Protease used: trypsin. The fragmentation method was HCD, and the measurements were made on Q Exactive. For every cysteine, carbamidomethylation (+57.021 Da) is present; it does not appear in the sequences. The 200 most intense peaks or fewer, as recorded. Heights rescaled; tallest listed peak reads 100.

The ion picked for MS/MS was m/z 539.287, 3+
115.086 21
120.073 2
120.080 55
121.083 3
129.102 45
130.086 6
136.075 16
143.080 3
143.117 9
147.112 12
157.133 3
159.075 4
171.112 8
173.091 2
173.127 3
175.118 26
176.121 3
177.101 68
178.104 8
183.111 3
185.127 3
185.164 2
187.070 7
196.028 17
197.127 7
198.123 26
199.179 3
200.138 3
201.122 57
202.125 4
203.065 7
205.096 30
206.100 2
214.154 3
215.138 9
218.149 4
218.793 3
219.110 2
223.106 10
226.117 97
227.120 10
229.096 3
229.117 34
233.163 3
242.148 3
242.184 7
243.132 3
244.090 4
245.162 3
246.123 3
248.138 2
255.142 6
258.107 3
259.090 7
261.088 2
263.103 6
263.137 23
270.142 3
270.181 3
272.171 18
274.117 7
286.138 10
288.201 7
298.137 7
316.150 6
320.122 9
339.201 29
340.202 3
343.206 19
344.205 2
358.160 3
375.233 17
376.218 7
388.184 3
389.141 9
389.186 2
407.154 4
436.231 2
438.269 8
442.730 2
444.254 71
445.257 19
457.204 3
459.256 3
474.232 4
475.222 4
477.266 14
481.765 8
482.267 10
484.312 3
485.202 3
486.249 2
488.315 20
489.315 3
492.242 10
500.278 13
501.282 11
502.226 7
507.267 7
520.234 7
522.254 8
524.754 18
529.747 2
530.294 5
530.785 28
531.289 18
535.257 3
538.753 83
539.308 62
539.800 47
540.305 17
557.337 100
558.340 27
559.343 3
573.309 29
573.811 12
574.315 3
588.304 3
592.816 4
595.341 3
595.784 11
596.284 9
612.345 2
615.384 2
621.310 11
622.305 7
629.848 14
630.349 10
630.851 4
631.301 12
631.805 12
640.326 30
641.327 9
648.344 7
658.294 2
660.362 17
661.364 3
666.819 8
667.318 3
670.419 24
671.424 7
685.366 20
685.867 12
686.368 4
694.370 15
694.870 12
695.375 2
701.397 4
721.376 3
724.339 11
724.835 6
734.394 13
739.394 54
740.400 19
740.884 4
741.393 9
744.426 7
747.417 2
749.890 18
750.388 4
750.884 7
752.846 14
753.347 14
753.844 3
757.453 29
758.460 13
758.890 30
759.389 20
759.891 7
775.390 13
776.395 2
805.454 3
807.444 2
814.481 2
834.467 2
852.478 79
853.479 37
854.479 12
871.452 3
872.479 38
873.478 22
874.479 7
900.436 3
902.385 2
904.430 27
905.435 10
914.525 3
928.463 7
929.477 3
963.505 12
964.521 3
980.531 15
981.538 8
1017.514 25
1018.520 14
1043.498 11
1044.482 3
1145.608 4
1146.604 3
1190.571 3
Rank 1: VEEIKLEN(+0.98)GDISLR (near certain, 99%)
Mods: deamidation on N8
Calculated monoisotopic mass: 1614.8465 Da
Matched intensity: 22%
Order not shown by the fragments: G9-D10
Assigned peaks:
201.122 a2
229.117 b2
758.890 y13(2+)
573.309 y10(2+)
904.430 y8
175.118 y1
1017.514 y9
488.315 y4
685.366 y12-H2O(2+)
759.389 y13(2+)+i
749.890 y13-H2O(2+)
375.233 y3
660.362 y6
694.370 y12(2+)
1018.520 y9+i
629.848 y11(2+)
775.390 y7
573.811 y10(2+)+i
685.867 y12-H2O(2+)+i
694.870 y12(2+)+i
621.310 b11(2+)
286.138 int. GDI
630.349 y11(2+)+i
905.435 y8+i
298.137 int. DIS-H2O
759.891 y13(2+)+2i
288.201 y2
316.150 int. DIS
202.125 a2+i
686.368 y12-H2O(2+)+2i
1145.608 y10
750.388 y13-H2O(2+)+i
630.851 y11(2+)+2i
661.364 y6+i
484.312 int. EIKL
176.121 y1+i
721.376 b13(2+)
574.315 y10(2+)+2i
358.160 b3
489.315 y4+i
1146.604 y10+i
776.395 y7+i
486.249 int. KLEN(+0.98)
695.375 y12(2+)+2i